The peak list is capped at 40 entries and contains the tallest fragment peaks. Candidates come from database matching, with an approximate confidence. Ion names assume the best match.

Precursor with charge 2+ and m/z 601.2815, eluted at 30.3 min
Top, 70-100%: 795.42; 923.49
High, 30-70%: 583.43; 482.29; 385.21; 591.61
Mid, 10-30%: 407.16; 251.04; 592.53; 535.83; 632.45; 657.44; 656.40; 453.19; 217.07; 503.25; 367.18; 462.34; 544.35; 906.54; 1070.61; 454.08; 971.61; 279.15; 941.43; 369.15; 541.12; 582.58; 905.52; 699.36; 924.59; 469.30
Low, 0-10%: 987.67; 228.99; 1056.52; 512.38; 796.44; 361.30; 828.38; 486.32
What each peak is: {"y4": 503.25, "y5 +E": 632.45, "y6 +Y": 795.42, "y7 +Q": 923.49, "y7^2+": 462.34, "y8 +F": 1070.61, "y8^2+": 535.83, "b2 +MF": 279.15, "b3 +Q": 407.16, "b5 +YE": 699.36, "b6 +E": 828.38, "b7 +L": 941.43, "y4-NH3": 486.32, "y6 isotope": 796.44, "y7 isotope": 924.59}
Proposed sequence: MFQYEELNK
How sure: near certain
Mods: none; Elemental formula: C54H80N12O17S; Precursor error: -0.1 ppm; Intensity explained: 46%; From protein: Benzaldehyde dehydrogenase YfmT (yfmT, O06478); Residues: 1-9; Protein's organism: Bacillus subtilis; Order taken from the database: N8-K9

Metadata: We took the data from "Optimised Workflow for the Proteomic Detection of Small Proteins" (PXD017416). The specimen is from Bacillus subtilis subsp. subtilis str. 168. The sample: strain: 168 trp+; material: cells (intracellular proteins); extract: Lys-C digest; method: LTQ Orbitrap Elite, CID. The method of fragmentation was CID. Fragments were measured at unit resolution, so match them within 0.5 m/z.